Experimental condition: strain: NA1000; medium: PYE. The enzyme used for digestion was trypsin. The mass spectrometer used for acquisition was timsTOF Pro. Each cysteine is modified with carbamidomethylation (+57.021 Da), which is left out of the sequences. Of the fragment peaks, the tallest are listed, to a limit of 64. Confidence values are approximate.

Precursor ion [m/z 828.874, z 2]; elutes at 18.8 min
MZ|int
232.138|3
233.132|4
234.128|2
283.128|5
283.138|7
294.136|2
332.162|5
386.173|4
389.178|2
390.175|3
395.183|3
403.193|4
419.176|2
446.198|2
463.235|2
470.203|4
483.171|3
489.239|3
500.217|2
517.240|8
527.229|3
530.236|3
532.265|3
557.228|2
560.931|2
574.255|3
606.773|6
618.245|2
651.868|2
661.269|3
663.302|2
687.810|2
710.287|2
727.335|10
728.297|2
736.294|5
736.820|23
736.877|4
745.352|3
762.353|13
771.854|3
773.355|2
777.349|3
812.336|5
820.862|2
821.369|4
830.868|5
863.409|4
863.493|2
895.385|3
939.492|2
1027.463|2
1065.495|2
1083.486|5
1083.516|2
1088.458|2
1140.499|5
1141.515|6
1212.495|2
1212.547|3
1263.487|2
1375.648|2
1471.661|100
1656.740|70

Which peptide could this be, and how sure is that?
NAPYAGGYTTEHYGR (very strong, 99%)

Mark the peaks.
- y2, 232.138
- y4, 532.265
- y6, 762.353
- y7, 863.409
- y9, 1083.486
- y10, 1140.499
- y12(2+), 687.810
- y13, 1471.661
- y14(2+), 771.854
- b3, 283.138
- b4, 446.198
- b5, 517.240
- b6, 574.255
- b9, 895.385
- y9-H2O, 1065.495
- y13-H2O(2+), 727.335
- b5-NH3, 500.217
- b6-NH3, 557.228
- prec, 1656.740
- internal APY, 332.162